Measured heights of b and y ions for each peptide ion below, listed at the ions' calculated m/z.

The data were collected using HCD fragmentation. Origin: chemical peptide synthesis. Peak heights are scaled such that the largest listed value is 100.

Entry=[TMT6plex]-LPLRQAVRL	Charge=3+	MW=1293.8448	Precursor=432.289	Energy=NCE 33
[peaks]
132.102 10 y1
288.203 6 y2
343.254 100 b1
355.250 32 b4^2
387.271 11 y3
419.279 13 b5^2
440.307 7 b2
454.798 32 b6^2
458.309 24 y4
476.806 33 y8^2
504.332 42 b7^2
553.391 23 b3
586.367 40 y5
$$$$

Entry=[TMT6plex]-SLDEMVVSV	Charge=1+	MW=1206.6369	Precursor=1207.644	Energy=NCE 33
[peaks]
317.202 13 b1
430.286 10 b2
545.313 54 b3
674.356 64 b4
805.396 100 b5
904.465 89 b6
1003.533 45 b7
1090.565 13 b8
$$$$

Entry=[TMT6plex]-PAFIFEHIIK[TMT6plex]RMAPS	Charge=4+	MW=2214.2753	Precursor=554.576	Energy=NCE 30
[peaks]
203.103 14 y2
398.260 20 b2
427.927 51 y9^3
470.941 9 y10^3
516.315 43 y7^2
519.964 28 y11^3
536.295 34 b7^2
545.328 89 b3
572.857 72 y8^2
592.837 7 b8^2
641.387 100 y9^2
658.413 78 b4
671.734 11 b13^3
705.908 62 y10^2
779.442 83 y11^2
805.481 26 b5
835.984 5 y12^2
934.524 20 b6
$$$$

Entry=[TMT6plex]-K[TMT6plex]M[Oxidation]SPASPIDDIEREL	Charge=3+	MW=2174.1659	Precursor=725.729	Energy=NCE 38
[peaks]
132.102 4 y1
261.145 2 y2
294.218 22 b1^2
367.735 10 b2^2
411.251 25 b3^2
417.246 46 y3
459.778 2 b4^2
495.296 30 b5^2
538.812 49 b6^2
546.288 25 y4
550.285 13 y9^2
587.339 1 b7^2
587.428 22 b1
643.881 6 b8^2
659.372 100 y5
701.394 14 b9^2
758.908 37 b10^2
774.399 67 y6
815.450 4 b11^2
821.496 2 b3
889.426 38 y7
989.585 3 b5
1002.510 20 y8
1076.617 3 b6
1099.563 51 y9
1186.595 17 y10
1257.632 7 y11
1354.685 26 y12
1441.717 5 y13
$$$$

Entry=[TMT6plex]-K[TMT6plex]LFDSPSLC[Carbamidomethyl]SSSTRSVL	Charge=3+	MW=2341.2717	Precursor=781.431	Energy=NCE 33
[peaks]
132.102 1 y1
294.218 4 b1^2
350.760 5 b2^2
424.294 11 b3^2
481.807 100 b4^2
525.323 25 b5^2
573.850 3 b6^2
575.351 2 y5
587.428 4 b1
617.366 19 b7^2
647.327 6 y12^2
662.383 4 y6
673.908 15 b8^2
749.415 11 y7
753.923 10 b9^2
797.439 5 b10^2
836.447 13 y8
840.955 3 b11^2
884.471 2 b12^2
934.995 2 b13^2
962.608 6 b4
996.478 14 y9
1049.640 7 b5
1109.562 4 y10
1196.594 5 y11
1293.647 9 y12
1380.679 16 y13
$$$$

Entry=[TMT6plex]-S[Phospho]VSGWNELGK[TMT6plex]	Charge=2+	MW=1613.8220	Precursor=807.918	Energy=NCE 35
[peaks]
376.276 74 y1
397.169 41 b1
433.297 100 y2
546.381 61 y3
675.424 32 y4
789.467 45 y5
826.370 6 b5
975.546 16 y6
1032.568 25 y7
1069.455 3 b7
1119.600 34 y8
1218.668 12 y9
$$$$

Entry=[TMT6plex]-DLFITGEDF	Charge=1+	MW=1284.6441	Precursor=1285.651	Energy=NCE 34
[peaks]
281.113 2 y2
345.197 45 b1
458.281 56 b2
568.225 2 y5
605.350 100 b3
718.434 39 b4
819.481 17 b5
876.503 7 b6
1005.545 7 b7
1120.572 13 b8
$$$$

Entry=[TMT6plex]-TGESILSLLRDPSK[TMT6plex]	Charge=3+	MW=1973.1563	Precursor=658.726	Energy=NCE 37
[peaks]
280.684 5 y3^2
331.218 9 b1
338.197 1 y4^2
376.276 14 y1
388.239 2 b2
416.248 4 y5^2
463.308 8 y2
472.790 2 y6^2
517.282 11 b3
529.332 2 y7^2
560.361 100 y3
572.848 3 y8^2
604.314 13 b4
629.390 5 y9^2
650.395 15 b10^2
675.387 18 y4
685.932 3 y10^2
707.909 76 b11^2
717.398 20 b5
729.448 12 y11^2
793.969 2 y12^2
799.951 3 b13^2
822.480 14 y13^2
830.482 10 b6
831.489 4 y5
917.514 11 b7
944.573 1 y6
1030.598 5 b8
1143.682 2 b9
1144.689 3 y8
1414.810 1 b11
$$$$